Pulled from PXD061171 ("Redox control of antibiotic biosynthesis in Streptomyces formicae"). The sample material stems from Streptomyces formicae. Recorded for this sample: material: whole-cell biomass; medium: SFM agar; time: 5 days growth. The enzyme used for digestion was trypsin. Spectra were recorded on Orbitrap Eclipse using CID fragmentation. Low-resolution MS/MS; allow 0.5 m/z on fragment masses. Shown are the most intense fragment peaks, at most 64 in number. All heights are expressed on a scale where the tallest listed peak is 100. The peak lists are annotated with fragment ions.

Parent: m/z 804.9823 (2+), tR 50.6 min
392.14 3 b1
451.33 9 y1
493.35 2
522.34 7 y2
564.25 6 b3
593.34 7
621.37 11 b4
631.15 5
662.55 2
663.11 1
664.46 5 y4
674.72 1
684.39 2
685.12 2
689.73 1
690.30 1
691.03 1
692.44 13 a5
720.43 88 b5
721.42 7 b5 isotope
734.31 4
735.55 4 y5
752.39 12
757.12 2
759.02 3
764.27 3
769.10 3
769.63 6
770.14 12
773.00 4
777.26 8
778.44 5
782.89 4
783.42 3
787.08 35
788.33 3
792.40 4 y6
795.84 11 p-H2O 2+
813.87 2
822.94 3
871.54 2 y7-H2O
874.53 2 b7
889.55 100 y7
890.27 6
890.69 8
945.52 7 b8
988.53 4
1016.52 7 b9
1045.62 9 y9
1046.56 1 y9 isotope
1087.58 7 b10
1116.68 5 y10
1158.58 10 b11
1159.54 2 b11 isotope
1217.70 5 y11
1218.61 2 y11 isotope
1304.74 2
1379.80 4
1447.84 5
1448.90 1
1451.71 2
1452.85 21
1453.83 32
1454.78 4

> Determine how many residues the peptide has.
Residue count: 12.

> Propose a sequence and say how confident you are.
(tmtpro)-STAGVPGAAAAK(tmtpro)
Confidence: 99%

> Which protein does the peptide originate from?
Putative integrin-like protein (KY5_0217c, A0A291Q161), residues 103 to 114.

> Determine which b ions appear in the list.
b1, b3, b4, b5, b7, b8, b9, b10 and b11.

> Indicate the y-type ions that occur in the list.
y1, y2, y4, y5, y6, y7, y9, y10 and y11.

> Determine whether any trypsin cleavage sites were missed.
Missed cleavages: none.